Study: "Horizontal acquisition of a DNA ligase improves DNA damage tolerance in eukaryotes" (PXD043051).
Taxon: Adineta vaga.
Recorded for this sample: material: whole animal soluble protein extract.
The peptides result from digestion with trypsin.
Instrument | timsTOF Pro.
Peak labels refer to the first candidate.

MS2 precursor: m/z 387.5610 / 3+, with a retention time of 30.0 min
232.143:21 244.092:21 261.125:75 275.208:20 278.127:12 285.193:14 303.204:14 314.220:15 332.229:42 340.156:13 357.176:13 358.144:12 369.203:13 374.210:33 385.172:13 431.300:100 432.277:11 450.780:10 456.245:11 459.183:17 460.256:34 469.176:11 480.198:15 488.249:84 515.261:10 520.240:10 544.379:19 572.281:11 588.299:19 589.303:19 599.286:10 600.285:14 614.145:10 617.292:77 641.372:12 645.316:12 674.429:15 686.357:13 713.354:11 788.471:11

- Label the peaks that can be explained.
  244.092  internal NE
261.125  b2
275.208  y2
285.193  internal VGK
314.220  y3-H2O
332.229  y3
357.176  internal INE
374.210  b3
431.300  y4
450.780  y8(2+)
456.245  internal NELV
460.256  a4
488.249  b4
520.240  internal YINE
544.379  y5
589.303  a5
599.286  b5-H2O
617.292  b5
713.354  b6-NH3

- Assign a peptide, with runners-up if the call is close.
  PYINELVGKK (99%)

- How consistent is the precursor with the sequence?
  Calculated m/z: 387.5606; error: +0.9 ppm.